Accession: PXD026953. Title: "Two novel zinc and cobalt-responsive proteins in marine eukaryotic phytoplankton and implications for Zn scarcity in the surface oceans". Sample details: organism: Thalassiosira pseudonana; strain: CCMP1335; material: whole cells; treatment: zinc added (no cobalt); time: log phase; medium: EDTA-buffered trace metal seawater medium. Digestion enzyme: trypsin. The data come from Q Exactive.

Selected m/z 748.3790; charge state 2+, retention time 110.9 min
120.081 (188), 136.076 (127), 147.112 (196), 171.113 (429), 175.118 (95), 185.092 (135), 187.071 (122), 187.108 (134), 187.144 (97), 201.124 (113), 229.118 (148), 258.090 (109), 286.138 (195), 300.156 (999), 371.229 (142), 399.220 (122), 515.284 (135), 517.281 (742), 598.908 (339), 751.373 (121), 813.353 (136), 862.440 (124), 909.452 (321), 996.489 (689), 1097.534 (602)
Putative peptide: IGEVTSGTFSPC(cam)LK, 0.99
PTMs: carbamidomethylation on C12; Explained intensity: 82%; Bonds covered: 8 of 13; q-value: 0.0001; Neutral mass: 1494.743 Da; Stretches of unproven order: I1-G2, G7-T8, F9-S10, P11-L13
Interpreted peaks:
300.156,b3
517.281,y4
996.489,y9
1097.534,y10
171.113,b2
909.452,y8
147.112,y1
286.138,internal GEV
120.081,immonium F
229.118,internal EV
371.229,a4
185.092,internal SP
187.071,internal GE
399.220,b4
751.373,y6
201.124,internal VT
258.090,internal PC(cam)